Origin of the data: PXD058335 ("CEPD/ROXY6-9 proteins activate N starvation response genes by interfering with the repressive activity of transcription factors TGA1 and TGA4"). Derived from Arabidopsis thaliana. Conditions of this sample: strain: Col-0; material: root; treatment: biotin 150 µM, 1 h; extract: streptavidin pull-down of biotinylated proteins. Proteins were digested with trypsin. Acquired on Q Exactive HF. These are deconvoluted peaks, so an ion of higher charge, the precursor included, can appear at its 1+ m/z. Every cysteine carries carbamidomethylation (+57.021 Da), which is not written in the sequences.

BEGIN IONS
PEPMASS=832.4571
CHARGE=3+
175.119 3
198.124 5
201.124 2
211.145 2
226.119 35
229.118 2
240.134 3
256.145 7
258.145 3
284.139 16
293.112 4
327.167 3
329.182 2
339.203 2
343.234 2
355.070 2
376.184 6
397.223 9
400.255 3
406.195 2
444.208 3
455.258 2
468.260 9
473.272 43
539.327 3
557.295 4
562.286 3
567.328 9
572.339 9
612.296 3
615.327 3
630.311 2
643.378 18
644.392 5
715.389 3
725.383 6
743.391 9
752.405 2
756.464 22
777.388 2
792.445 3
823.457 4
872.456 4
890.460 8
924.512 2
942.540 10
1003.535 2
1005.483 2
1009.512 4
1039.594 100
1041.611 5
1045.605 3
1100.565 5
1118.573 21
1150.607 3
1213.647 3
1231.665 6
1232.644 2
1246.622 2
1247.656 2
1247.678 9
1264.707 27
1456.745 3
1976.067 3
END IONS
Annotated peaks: 473.272 = y5+, 572.339 = y6+ +V, 643.378 = y7+ +A, 756.464 = y8+ +L, 942.540 = y9+ +W, 1039.594 = y10+ +P, 1264.707 = y12+ +PQ, 201.124 = b2+ +LS, 258.145 = b3+ +G, 557.295 = b6+ +LAD, 743.391 = b8+ +SV, 890.460 = b9+ +F, 1118.573 = b11+ +LD, 1231.665 = b12+ +L, 455.258 = y5-H2O+, 1247.678 = y12-NH3+, 240.134 = b3-H2O+, 725.383 = b8-H2O+, 872.456 = b9-H2O+, 1100.565 = b11-H2O+, 1213.647 = b12-H2O+, 198.124 = int. PQ-CO, 211.145 = int. LP, 226.119 = int. PQ, 229.118 = int. LD, 256.145 = int. PW-CO, 284.139 = int. PW, 327.167 = int. PSAA, 329.182 = int. SGLA, 339.203 = int. LPQ, 376.184 = int. FLD, 397.223 = int. PWL, 468.260 = int. PWLA, 567.328 = int. PWLAV
Sequence: LSGLADSVFLDLPQPWLAVPSAAK (very high)
Mods: none
Theoretical neutral mass: 2494.3472 Da
Mass error: +0.9 ppm
Share of listed intensity explained: 83%
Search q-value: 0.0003
Measured neutral mass: 2494.349 Da
Stretches of unproven order: L1-S2, L4-D6, S7-V8, L10-D11, P13-Q14, P20-K24